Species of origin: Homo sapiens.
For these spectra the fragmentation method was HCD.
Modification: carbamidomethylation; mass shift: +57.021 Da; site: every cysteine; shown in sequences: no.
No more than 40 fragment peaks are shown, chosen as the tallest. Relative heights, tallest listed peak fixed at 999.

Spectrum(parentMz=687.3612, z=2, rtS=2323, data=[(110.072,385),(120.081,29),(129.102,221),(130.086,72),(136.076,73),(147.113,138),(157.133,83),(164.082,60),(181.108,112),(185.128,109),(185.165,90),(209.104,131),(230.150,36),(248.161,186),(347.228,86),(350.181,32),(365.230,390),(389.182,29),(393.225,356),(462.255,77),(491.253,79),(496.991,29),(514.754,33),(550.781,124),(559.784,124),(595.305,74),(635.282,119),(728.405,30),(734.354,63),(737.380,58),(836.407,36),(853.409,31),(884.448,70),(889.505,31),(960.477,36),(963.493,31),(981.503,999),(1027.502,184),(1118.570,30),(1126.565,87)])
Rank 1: ALAHPFFQDVTK (0.99)
Modifications: none
Monoisotopic mass: 1372.7139 Da
Mass error: -4.4 ppm
Share of listed intensity explained: 90%
Backbone bonds with an ion: 9 of 11
Protein: Cyclin-dependent kinase 2 (CDK2, P24941)
Residues: 280-291
Observed mass: 1372.708 Da
Order not shown by the fragments: A1-L2, F7-Q8
Ions assigned: 981.503: y8; 365.230: a4; 110.072: imm H; 393.225: b4; 129.102: y1-H2O; 248.161: y2; 1027.502: b9; 147.113: y1; 209.104: internal-AH; 550.781: y9-H2O^2+; 559.784: y9^2+; 635.282: internal-PFFQD; 181.108: internal-AH-CO; 185.128: b2; 1126.565: b10; 347.228: y3; 157.133: a2; 491.253: y8^2+; 462.255: y4; 595.305: y10^2+; 130.086: y1-NH3; 884.448: y7; 734.354: internal-PFFQDV; 737.380: y6; 230.150: y2-H2O; 963.493: y8-H2O; 1118.570: y9; 120.081: imm F